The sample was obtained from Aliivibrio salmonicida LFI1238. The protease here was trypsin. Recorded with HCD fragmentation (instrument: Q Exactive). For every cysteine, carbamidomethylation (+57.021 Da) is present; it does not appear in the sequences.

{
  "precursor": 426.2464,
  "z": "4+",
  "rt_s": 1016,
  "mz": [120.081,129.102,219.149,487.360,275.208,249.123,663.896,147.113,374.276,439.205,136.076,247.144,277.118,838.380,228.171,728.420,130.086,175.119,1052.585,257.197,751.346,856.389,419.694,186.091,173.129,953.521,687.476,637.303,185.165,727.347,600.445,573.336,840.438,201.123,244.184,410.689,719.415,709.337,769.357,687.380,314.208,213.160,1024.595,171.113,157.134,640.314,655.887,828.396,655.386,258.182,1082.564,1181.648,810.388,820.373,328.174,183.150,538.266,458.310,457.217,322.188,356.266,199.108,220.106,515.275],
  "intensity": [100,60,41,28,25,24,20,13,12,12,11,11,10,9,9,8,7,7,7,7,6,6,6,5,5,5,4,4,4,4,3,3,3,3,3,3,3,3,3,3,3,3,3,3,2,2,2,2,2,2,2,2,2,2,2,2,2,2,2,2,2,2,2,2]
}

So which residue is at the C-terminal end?
Lysine, written K.

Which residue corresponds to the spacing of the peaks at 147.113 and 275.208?
The gap comes to 128.095. The residue that fits is lysine (K), residue mass 128.095.

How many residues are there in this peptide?
Its length is 15 residues.

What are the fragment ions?
147.113 [y1] | 275.208 [y2] | 374.276 [y3] | 487.360 [y4] | 244.184 [y4^2] | 600.445 [y5] | 687.476 [y6] | 663.896 [y12^2] | 728.420 [y13^2] | 247.144 [b2] | 129.102 [y1-H2O] | 130.086 [y1-NH3] | 257.197 [y2-H2O] | 258.182 [y2-NH3] | 356.266 [y3-H2O] | 655.386 [y12-NH3^2] | 719.415 [y13-H2O^2] | 219.149 [a2] | 171.113 [int. PT-CO] | 173.129 [int. SI-CO] | 185.165 [int. LV-CO] | 199.108 [int. PT] | 201.123 [int. SI] | 213.160 [int. LV] | 228.171 [int. VK] | 249.123 [int. FE-CO] | 277.118 [int. FE] | 314.208 [int. SIL] | 328.174 [int. GNR] | 457.217 [int. EGNR] | 120.081 [imm(F)] | 655.887 [y12-NH3^2+i]

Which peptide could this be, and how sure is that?
1) VFEGNRPTNSILVKK 99%

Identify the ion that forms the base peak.
m/z 120.081 is due to imm(F), that is, the immonium ion of phenylalanine.

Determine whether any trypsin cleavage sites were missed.
1: after K14.

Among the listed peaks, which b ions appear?
b2.